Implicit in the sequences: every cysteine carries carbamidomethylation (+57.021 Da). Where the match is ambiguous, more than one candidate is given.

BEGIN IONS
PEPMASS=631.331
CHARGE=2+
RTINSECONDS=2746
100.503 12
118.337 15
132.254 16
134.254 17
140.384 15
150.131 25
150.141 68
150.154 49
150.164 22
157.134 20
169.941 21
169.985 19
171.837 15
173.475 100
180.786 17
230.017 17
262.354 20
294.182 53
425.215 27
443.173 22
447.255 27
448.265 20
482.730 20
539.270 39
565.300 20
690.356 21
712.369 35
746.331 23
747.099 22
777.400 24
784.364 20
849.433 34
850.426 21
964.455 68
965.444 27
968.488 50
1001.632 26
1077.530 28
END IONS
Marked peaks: 294.182 is y2+, 565.300 is y5+, 712.369 is y6+, 849.433 is y7+, 425.215 is y7++, 964.455 is y8+, 482.730 is y8++, 1077.530 is y9+, 539.270 is y9++, 968.488 is b9+, 157.134 is a2+
Putative peptide: ALIDHFAAEFK
How sure: very strong
Calculated mass: 1260.6503 Da | Share of listed intensity explained: 36% | Cleavages seen: 6 of 10 | Species: Schizosaccharomyces japonicus | Precursor neutral mass: 1260.647 Da | Order not shown by the fragments: A1-L2, A7-E9, F10-K11

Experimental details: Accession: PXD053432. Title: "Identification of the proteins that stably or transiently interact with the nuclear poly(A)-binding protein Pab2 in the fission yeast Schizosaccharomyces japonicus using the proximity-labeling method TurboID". Species: Schizosaccharomyces japonicus. Sample conditions: material: vegetative cells; genotype: Pab2-TurboID fusion; treatment: bait: Pab2-TurboID proximity labeling; extract: streptavidin enrichment of biotinylated proteins. Enzyme used for proteolysis: trypsin. Spectra from Orbitrap Fusion, fragmentation method HCD.